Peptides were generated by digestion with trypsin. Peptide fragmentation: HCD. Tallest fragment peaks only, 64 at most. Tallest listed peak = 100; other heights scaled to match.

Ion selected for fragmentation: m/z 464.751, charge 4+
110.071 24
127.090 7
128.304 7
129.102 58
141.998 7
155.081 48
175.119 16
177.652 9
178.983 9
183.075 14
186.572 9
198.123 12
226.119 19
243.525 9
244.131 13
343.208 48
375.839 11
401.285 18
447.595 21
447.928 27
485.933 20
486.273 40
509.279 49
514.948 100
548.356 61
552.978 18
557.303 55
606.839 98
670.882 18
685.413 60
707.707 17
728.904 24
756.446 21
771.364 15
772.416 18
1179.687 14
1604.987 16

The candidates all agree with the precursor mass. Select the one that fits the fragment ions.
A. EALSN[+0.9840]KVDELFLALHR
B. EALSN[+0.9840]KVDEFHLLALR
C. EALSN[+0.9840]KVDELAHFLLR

C
How many b and y ions match? 8 for A, 7 for B and 12 for C.

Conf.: high, 98%
Fragment matches: {"514.95": "y13(3+)", "606.84": "y10(2+)", "548.36": "y4", "685.41": "y5", "557.30": "y9(2+)", "343.21": "y5(2+)", "447.93": "y11(3+) isotope", "110.07": "imm. H", "756.45": "y6", "447.60": "y11(3+)", "485.93": "y12(3+)", "401.29": "y3", "670.88": "y11(2+)", "175.12": "y1", "183.08": "b2-H2O", "244.13": "N[+0.9840]K internal"}